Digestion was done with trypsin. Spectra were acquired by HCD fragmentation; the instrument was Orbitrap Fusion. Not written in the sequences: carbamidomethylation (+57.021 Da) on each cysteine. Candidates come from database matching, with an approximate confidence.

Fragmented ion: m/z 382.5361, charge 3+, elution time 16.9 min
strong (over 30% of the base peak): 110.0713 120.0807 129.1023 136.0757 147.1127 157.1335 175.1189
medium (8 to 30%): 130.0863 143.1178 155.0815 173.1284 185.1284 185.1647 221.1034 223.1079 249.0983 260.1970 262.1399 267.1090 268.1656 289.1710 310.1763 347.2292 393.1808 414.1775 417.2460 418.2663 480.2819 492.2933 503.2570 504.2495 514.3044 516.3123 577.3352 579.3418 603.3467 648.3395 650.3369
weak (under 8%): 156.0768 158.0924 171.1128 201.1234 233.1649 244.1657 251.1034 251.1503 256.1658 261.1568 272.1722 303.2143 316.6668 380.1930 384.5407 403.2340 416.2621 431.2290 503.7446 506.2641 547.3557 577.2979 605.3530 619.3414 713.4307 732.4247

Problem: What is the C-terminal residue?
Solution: K (lysine).

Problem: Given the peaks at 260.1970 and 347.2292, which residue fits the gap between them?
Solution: gap=87.0322; residue=serine (S); residue mass=87.0320

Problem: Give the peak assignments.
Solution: 147.1127 -> y1, 260.1970 -> y2, 347.2292 -> y3, 418.2663 -> y4, 619.3414 -> y6, 310.1763 -> y6++, 732.4247 -> y7, 414.1775 -> b3, 129.1023 -> y1-H2O, 130.0863 -> y1-NH3, 201.1234 -> y4-NH3++, 380.1930 -> int. EHL, 110.0713 -> immonium H, 120.0807 -> immonium F

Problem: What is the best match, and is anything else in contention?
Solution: FEHLSNASIK
Certainty: 99%

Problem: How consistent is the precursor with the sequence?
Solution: The computed m/z is 382.5365; the error is therefore -1.0 ppm.

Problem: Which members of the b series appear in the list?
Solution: b3.

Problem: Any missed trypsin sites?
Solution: No.

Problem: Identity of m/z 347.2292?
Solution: You are looking at y3 at m/z 347.2292, which corresponds to the last 3 residues (SIK), charge 1+.